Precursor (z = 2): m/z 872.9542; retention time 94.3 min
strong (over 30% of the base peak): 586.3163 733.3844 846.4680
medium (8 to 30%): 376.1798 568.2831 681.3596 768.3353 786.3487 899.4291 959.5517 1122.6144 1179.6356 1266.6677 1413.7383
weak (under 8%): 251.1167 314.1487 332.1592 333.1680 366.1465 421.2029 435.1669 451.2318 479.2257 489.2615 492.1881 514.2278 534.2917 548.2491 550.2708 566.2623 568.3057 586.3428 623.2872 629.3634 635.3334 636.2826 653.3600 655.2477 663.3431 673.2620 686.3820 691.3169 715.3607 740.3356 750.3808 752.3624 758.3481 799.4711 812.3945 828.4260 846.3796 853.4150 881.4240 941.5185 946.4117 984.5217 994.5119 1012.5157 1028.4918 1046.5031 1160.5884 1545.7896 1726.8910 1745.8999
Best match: ISMFSGYLLFPIDNK
How sure: 99%
Modifications: none
Molecular formula: C83H125N17O22S
Monoisotopic mass: 1743.8906 Da
Mass error: +1.9 ppm
Protein match: C1q domain-containing protein (LOC118936357, A0A8C7NIP7)
Annotated peaks: y5 = 586.3163, y6 = 733.3844, y7 = 846.4680, y8 = 959.5517, y11 = 1266.6677, y10 = 1179.6356, b8 = 899.4291, y3 = 376.1798, b7 = 786.3487, y12 = 1413.7383, b7-18 = 768.3353, y9 = 1122.6144, b9 = 1012.5157, b8-18 = 881.4240, b6 = 623.2872, a7 = 758.3481, b3-18 = 314.1487, a4 = 451.2318, internal-SMF = 366.1465, b3 = 332.1592, a9 = 984.5217, b4 = 479.2257, y5-18 = 568.3057, y4 = 489.2615, b5-18 = 548.2491, internal-SGYL = 421.2029, b5 = 566.2623

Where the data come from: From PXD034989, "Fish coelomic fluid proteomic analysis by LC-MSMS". The protein sample was treated with trypsin for digestion. These spectra were measured on timsTOF Pro.